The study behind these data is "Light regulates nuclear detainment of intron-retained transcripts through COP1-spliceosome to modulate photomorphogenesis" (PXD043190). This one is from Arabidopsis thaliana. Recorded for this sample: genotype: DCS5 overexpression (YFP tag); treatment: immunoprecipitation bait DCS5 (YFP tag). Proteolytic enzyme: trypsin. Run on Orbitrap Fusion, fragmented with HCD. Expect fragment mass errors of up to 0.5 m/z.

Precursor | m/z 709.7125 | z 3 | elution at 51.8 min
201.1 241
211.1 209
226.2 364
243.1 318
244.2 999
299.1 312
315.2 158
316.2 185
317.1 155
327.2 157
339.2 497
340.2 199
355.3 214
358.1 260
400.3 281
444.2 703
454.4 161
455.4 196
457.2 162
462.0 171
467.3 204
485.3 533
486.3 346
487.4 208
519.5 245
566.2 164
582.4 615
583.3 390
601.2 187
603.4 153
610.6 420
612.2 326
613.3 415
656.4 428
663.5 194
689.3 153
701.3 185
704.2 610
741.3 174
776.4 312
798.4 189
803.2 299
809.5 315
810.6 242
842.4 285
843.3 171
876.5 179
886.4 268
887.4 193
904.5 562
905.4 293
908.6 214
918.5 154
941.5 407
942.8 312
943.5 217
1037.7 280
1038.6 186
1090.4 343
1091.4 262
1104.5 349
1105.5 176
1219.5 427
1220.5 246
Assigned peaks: y2 +PK 244.2; y4 +LK 485.3; y5 +P 582.4; y7 +VK 809.5; y8 +V 908.6; y9 +E 1037.7; y9++ 519.5; y10++ +W 612.2; y14++ 842.4; b4 444.2; b6 +PD 656.4; b7 +F 803.2; b8 +T 904.5; b9 +W 1090.4; b10 +E 1219.5; b10++ 610.6; b16++ 942.8; y2-H2O 226.2; y3-NH3 355.3; y4-H2O 467.3; y10-H2O++ 603.4; b8-H2O 886.4; b8 isotope 905.4; y9 isotope 1038.6; b9 isotope 1091.4; b10 isotope 1220.5
ID: GRDDPDFTWEVVKPLKPK - secure, 99%
Error: -0.2 ppm
Cleavages seen: 10 of 17
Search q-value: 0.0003
Protein match: S-adenosylmethionine synthase 3 (METK3, Q9SJL8)
Protein positions: 372-389
Taxon: Arabidopsis thaliana
Precursor neutral mass: 2126.116 Da
Specificity: one end was not made by the enzyme
Order not fixed by the main ion series: G1-D4, P5-D6, V12-K13, L15-K16, P17-K18